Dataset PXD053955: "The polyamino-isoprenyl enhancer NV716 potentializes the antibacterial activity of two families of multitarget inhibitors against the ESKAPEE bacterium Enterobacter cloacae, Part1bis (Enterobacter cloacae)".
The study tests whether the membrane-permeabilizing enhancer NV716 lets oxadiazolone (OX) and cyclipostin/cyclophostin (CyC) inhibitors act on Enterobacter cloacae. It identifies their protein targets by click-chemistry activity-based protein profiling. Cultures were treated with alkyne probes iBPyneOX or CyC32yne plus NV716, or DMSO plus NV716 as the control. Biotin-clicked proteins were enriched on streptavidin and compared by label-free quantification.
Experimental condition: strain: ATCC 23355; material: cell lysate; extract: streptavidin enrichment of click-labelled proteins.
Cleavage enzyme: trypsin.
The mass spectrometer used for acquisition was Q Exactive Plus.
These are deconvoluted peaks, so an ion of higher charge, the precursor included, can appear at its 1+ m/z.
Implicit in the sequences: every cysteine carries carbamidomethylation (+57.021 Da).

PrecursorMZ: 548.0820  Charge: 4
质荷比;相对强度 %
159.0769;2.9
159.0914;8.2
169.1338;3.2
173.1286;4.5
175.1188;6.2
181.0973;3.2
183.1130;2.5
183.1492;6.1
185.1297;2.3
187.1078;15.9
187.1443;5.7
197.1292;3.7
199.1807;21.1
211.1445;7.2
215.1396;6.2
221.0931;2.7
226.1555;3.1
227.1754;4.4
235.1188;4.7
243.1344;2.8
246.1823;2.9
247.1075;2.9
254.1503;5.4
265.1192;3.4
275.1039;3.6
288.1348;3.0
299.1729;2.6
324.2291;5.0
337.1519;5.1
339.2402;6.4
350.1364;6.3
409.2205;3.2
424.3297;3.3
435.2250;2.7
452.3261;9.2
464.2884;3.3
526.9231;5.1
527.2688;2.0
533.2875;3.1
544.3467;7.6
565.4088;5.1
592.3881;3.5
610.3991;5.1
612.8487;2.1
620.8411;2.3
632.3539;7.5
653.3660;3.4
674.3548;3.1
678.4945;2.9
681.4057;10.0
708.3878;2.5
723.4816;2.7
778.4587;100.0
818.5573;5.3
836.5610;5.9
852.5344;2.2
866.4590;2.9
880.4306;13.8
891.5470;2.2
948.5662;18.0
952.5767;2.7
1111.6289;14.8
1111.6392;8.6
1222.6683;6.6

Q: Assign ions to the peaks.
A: y2 = 246.18, y5 = 544.35, y6 = 681.41, y7 = 778.46, y8 = 891.55, y9 = 948.57, y10 = 1111.63, y11(2+) = 620.84, b2 = 227.18, b4 = 452.33, b5 = 565.41, b6 = 678.49, b8 = 836.56, y11-H2O = 1222.67, b3-H2O(2+) = 169.13, b8-H2O = 818.56, a2 = 199.18, a4 = 424.33, internal-GT = 159.08, internal-PL-CO = 183.15, internal-TL-CO = 187.14, internal-TL-H2O = 197.13, internal-PL = 211.14, internal-TL = 215.14, internal-YG = 221.09, internal-KP = 226.16, internal-PH = 235.12, internal-LE = 243.13, internal-ANL = 299.17, internal-PLL = 324.23, internal-IKP = 339.24, internal-EYG = 350.14, internal-PHANL = 533.29, internal-PHANLV = 632.35

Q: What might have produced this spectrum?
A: LIKPLLGTLEYGLPHANLVK (prob. 99%)